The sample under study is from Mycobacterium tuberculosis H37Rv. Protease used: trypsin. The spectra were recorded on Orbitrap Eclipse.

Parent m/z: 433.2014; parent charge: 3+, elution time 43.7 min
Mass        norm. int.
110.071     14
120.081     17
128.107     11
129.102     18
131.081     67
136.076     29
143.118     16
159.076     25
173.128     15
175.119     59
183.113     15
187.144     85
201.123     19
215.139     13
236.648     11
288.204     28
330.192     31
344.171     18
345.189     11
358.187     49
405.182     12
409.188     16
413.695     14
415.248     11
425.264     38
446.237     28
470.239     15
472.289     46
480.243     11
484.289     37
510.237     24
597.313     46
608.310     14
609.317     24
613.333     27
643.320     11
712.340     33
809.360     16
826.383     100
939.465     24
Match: LDC[+57.0215]ALGSATSM[+15.9949]R [very likely]
Formula: C50H88N16O20S2 | Share of listed intensity explained: 14% | Source protein: Probable acyl-CoA dehydrogenase FadE8 (fadE8, I6X9J0) | Residues: 295-306 | Protein's organism: Mycobacterium tuberculosis | Order not fixed by the main ion series: L1-A8, S10-M11
Assigned peaks:
mz,ion
175.119,y1
201.123,a2
345.189,y3-CH4SO
409.188,y3
446.237,y4-CH4SO
510.237,y4
Probably mixed in: SAVTLNDGDHIR, 3+, precursor 433.22. Ions: b2 159.076, y2 288.204, y3 425.264, y5 597.313, y6 712.340, y7 826.383, y8 939.465